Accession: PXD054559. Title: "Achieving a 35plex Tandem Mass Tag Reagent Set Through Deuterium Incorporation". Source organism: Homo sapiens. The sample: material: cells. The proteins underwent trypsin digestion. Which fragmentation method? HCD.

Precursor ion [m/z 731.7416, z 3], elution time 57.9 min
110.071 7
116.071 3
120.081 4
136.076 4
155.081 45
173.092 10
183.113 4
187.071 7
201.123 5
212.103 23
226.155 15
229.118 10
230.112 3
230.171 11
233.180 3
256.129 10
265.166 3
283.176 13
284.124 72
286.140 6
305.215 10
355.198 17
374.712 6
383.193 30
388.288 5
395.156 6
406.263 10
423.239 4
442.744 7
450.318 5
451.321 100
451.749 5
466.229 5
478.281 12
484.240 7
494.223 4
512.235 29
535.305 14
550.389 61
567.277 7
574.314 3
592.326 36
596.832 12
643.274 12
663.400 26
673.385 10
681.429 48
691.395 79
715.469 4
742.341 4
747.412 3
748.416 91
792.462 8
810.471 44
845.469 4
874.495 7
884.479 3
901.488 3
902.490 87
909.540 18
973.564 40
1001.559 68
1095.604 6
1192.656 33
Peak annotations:
- 155.08: int(GP)
- 187.07: int(EG)
- 201.12: int(EV-CO)
- 212.10: int(GPG)
- 229.12: int(EV)
- 284.12: int(PGE)
- 286.14: int(EGV)
- 305.22: cleaved tag
- 383.19: int(VPGE)
- 406.26: b1
- 451.32: y1
- 512.24: int(PGEVE)
- 535.31: b2
- 550.39: y2
- 574.31: b3-H2O
- 592.33: b3
- 596.83: y8++
- 643.27: int(PGEVEM)
- 663.40: a4
- 673.39: b4-H2O
- 681.43: y3
- 691.40: b4
- 748.42: b5
- 792.46: y4-H2O
- 810.47: y4
- 845.47: b6
- 874.50: a7
- 884.48: b7-H2O
- 902.49: b7
- 909.54: y5
- 973.56: a8
- 1001.56: b8
- 1095.60: y7
- 1192.66: y8
Assignment: [TMTpro]-TEGVGPGVPGEVEMVK[TMTpro]
Estimated confidence: 99%
Next best: none close
Modified residues: a TMTpro tag on the N-terminus and a TMTpro tag on K16 | Elemental formula: C84[13C]14H163N19[15N]4O30S | Explained intensity: 84% | Protein match: Mitogen-activated protein kinase 3 (MAPK3, P27361) | Position in protein: 17-32 | Taxon: Homo sapiens | Residues the ladder does not order: G10-E11